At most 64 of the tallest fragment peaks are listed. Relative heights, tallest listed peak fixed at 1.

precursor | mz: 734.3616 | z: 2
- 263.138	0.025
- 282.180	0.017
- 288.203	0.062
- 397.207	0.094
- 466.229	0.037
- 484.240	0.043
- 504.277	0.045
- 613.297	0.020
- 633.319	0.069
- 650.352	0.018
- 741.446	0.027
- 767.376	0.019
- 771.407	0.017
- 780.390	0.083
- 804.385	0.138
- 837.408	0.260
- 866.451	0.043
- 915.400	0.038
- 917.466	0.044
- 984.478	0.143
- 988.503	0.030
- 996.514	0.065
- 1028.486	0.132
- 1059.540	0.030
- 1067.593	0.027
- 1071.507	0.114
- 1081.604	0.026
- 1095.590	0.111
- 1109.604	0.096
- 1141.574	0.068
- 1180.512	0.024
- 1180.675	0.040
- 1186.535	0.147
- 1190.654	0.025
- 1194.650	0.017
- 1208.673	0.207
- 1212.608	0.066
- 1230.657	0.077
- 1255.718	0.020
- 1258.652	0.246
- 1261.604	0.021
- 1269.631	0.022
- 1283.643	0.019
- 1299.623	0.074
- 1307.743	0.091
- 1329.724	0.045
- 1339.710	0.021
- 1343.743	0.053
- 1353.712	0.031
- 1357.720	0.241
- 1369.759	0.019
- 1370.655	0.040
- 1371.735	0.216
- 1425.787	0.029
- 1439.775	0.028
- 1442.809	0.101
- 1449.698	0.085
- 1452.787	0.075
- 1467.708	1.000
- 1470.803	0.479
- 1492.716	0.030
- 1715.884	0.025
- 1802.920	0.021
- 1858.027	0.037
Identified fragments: 288.203 y2 +LR | 504.277 y4 +TD | 633.319 y5 +E | 780.390 y6 +F | 837.408 y7 +G | 984.478 y8 +F | 1071.507 y9 +S | 1186.535 y10 +D | 1299.623 y11 +I | 1370.655 y12 +A | 282.180 b3 +PAI | 397.207 b4 +D | 484.240 b5 +S | 1180.512 b11 | 466.229 b5-H2O | 613.297 b6-H2O | 1467.708 parent
Best match: PAIDSFGFETDLR, 99%
Chemical formula: C66H98N16O22
Matched intensity: 40%
Bond coverage: 10 of 12
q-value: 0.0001
Species: Mus musculus
Order not fixed by the main ion series: T10-D11, L12-R13

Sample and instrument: The sample under study is from Mus musculus. The peptides result from digestion with trypsin. The instrument in this experiment was timsTOF Pro. Processing: isotope clusters collapsed and converted to charge 1; other peaks left as measured.